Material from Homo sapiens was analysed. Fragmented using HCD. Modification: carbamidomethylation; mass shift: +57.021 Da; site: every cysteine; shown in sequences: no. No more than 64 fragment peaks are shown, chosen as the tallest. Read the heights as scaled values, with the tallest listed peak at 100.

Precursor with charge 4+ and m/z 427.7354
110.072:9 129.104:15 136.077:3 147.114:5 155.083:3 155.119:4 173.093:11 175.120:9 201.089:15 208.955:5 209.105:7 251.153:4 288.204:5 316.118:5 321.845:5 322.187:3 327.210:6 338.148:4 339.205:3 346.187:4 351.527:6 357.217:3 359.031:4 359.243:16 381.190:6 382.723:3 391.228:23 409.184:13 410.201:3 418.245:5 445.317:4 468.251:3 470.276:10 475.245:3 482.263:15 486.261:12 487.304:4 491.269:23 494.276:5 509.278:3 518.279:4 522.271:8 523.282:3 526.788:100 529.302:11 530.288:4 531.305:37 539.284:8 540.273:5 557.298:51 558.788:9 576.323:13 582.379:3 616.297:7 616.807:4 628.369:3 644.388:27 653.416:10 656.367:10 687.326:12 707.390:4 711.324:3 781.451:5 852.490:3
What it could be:
1. KLDEAVAEAHLGKLN(+0.98)V: 0.90
Bonds covered: 9 of 15
Fragment annotation: 531.305 y5, 644.388 y6 +L, 781.451 y7 +H, 391.228 y7++, 852.490 y8 +A, 491.269 y9++ +E, 526.788 y10++ +A, 351.527 y10+++, 576.323 y11++ +V, 357.217 b3 +KLD, 486.261 b4 +E, 557.298 b5 +A, 656.367 b6 +V, 382.723 y7-NH3++, 418.245 y8-NH3++, 482.263 y9-H2O++, 518.279 y10-NH3++, 339.205 b3-H2O, 468.251 b4-H2O, 539.284 b5-H2O, 540.273 b5-NH3, 322.187 int(AHL), 409.184 int(AEAH), 110.072 imm H